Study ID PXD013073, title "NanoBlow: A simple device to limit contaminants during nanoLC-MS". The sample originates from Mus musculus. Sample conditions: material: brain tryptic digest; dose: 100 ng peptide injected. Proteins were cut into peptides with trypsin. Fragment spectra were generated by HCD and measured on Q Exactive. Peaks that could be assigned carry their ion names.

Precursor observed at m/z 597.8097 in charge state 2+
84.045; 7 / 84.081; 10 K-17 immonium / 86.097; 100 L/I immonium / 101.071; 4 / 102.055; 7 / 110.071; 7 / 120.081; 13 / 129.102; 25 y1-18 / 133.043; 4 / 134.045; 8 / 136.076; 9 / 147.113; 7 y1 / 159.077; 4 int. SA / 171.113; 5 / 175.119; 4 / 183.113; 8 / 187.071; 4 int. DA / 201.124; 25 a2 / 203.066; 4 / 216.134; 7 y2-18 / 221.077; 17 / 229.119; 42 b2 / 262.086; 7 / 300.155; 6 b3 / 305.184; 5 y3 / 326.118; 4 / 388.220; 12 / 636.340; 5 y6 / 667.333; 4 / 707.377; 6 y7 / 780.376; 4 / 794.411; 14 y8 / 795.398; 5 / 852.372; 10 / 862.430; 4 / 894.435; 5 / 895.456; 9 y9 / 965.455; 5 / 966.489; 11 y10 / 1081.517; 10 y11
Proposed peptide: IDATSASMLASK
Posterior probability: 0.99
Chemical formula: C49H87N13O19S
Calculated mass: 1193.5962 Da
Precursor mass error: +7.2 ppm
Intensity explained: 65%
Cleavages seen: 8 of 11
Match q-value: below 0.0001
Protein match: Protein disulfide-isomerase A4 (Pdia4, P08003)
Position in protein: 113-124